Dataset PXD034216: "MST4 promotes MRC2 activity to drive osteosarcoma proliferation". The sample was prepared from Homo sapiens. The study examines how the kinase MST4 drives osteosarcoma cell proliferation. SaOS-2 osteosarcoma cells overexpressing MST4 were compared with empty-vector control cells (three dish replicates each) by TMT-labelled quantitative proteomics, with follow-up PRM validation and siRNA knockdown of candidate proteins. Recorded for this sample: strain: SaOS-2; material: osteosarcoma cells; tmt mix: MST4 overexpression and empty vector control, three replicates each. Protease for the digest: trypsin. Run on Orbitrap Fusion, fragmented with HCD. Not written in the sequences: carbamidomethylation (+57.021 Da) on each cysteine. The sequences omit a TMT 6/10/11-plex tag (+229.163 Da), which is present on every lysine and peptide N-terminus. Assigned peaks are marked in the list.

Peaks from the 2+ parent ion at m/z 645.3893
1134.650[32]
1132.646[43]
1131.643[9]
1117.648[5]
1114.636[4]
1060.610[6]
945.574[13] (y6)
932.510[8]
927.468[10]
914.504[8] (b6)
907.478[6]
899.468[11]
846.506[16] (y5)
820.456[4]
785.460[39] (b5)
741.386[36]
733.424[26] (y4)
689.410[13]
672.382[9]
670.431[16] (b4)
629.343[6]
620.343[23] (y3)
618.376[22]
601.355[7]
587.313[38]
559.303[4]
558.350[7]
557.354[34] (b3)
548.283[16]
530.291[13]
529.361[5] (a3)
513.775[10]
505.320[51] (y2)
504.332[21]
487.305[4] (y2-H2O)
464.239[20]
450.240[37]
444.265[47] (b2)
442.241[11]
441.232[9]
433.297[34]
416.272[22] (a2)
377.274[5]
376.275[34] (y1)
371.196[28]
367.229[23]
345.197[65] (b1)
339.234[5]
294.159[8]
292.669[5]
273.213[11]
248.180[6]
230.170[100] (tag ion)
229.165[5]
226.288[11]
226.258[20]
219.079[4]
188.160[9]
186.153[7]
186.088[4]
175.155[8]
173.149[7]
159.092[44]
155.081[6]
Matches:
  DVILDEK, firm
Calculated monoisotopic mass: 1288.7644 Da
From protein: Myoferlin (MYOF, Q9NZM1)
Neutral mass: 1288.764 Da
Stretches of unproven order: none